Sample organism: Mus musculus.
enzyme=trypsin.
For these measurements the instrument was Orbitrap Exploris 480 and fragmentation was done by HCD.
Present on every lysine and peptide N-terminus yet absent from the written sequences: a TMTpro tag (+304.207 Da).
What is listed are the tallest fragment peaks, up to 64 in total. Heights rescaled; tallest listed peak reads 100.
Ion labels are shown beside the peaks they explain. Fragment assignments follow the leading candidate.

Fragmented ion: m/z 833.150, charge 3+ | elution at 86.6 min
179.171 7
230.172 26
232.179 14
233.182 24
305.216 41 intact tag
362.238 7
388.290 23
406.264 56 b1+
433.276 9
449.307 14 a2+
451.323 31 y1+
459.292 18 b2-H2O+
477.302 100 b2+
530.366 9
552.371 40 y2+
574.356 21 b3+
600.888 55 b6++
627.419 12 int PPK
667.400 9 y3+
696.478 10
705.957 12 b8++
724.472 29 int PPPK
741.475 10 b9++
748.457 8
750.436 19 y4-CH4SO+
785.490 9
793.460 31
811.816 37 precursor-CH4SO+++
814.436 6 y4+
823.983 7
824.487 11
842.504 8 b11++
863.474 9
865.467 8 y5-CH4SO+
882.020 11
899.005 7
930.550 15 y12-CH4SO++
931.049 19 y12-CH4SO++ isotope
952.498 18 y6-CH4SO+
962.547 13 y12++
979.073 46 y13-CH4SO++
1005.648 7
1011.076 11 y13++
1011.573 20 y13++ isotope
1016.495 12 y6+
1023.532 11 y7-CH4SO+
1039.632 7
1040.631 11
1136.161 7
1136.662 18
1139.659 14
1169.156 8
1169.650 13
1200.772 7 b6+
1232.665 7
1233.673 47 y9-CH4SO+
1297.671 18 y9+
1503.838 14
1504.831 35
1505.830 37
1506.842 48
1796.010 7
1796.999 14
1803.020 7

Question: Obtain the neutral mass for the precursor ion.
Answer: From (m/z − 1.00728) × 3 we get 2496.428 Da.

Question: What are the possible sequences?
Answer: TAPPPKPLASDM[Oxidation]DTK, near certain

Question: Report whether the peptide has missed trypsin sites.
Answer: None present.

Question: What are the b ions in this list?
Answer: b1, b2, b3, b6, b8, b9 and b11.

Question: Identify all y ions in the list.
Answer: y1, y2, y3, y4, y6, y9, y12 and y13.